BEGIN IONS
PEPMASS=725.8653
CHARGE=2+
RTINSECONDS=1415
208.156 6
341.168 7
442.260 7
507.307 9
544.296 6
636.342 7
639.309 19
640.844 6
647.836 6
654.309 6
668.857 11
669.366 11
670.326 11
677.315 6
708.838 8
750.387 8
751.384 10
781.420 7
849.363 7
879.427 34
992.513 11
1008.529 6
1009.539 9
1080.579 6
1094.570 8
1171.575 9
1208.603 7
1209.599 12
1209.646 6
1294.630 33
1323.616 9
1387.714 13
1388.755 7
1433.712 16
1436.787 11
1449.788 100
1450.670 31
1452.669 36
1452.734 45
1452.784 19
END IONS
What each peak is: 507.307 [y4], 636.342 [y5], 639.309 [y11-17^2], 647.836 [y11^2], 750.387 [y6], 879.427 [y7], 992.513 [y8], 1294.630 [y11]
Proposed peptide: GVSNTLENEFKGR
Confidence in the match: very strong
Mods: none
Theoretical neutral mass: 1449.7212 Da
Explained intensity: 22%
Bond coverage: 6 of 12
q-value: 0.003
From protein: Chaperone protein Skp (skp, P0AEU9)
Protein positions: 41-53
Taxon: Escherichia coli
Precursor neutral mass: 1449.716 Da
Specificity: one end was not made by the enzyme
Order not fixed by the main ion series: G1-V2, S3-T5, F10-R13

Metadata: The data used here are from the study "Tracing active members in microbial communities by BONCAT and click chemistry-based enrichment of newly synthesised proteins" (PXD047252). Species in the dataset: Saccharomyces cerevisiae and Escherichia coli str. K-12 substr. W3110. Digestion was done with trypsin. MS/MS acquired on Bruker Daltonics timsTOF series.